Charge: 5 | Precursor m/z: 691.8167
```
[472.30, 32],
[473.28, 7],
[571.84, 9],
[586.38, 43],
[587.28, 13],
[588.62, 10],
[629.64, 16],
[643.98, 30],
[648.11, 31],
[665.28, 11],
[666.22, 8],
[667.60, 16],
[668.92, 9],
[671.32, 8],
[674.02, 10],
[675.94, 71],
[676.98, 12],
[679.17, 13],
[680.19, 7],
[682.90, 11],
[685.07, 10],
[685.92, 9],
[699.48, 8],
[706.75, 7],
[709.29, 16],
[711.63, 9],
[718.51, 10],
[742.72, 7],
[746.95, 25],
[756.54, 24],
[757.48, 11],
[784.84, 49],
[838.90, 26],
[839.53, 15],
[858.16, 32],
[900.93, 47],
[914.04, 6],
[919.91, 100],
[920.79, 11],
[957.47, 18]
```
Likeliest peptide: [TMT6plex]-K[TMT6plex]TK[TMT6plex]PIVK[TMT6plex]PQTSPEYGQGINPISR 99%
Modifications: a TMT 6/10/11-plex tag on the N-terminus, a TMT 6/10/11-plex tag on K1, a TMT 6/10/11-plex tag on K3 and a TMT 6/10/11-plex tag on K7
Calculated mass: 3454.0483 Da
Precursor mass error: -0.3 ppm
Explained intensity: 47%
Bonds covered: 6 of 22
Source protein: Double-stranded RNA-binding protein Staufen homolog 1 (STAU1, O95793)
Location: 268-290
Species: Homo sapiens
Precursor neutral mass: 3454.047 Da
Residues the ladder does not order: K1-E13, Y14-G15, P20-R23
Explained peaks: 472.30 -> y4 | 473.28 -> y4 13C | 586.38 -> y5 | 587.28 -> y5 13C | 699.48 -> y6 | 709.29 -> y13^2 or b11^3 | 756.54 -> y7 | 757.48 -> y7 13C | 784.84 -> b13^3 | 858.16 -> b15^3 | 900.93 -> b16^3 | 919.91 -> b17^3

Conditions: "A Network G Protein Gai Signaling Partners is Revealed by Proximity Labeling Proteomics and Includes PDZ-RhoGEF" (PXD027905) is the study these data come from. This sample is of Homo sapiens origin. The sample was digested using trypsin. Fragmentation by CID; spectra measured on Orbitrap Fusion. Fragment m/z values are accurate only to about 0.5.